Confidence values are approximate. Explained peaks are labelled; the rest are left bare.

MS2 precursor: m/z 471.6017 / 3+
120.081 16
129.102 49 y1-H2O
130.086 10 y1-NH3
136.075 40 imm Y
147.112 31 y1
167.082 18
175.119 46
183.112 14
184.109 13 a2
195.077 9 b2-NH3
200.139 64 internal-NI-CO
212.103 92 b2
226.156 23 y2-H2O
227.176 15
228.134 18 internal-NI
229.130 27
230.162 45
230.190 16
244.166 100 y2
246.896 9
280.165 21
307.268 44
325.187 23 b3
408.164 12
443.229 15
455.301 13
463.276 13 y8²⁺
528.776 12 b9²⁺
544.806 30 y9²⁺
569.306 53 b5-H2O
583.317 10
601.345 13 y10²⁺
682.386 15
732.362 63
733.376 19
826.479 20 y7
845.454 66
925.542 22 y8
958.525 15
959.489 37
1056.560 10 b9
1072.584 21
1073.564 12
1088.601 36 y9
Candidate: PNIYVTRPDIPK
Estimated probability: 0.99
Close rivals: none close
Elemental formula: C65H105N17O18 | Calculated mass: 1411.7823 Da | Precursor mass error: +0.7 ppm | Backbone bonds with an ion: 7 of 11 | Stretches of unproven order: P1-N2, T6-D9

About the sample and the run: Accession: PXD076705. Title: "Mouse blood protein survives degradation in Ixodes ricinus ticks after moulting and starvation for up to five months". The sample material stems from Ixodes ricinus. Sample details: material: whole tick protein extract (pooled ticks). enzyme=trypsin. Acquisition details: instrument Q Exactive HF, fragmentation HCD.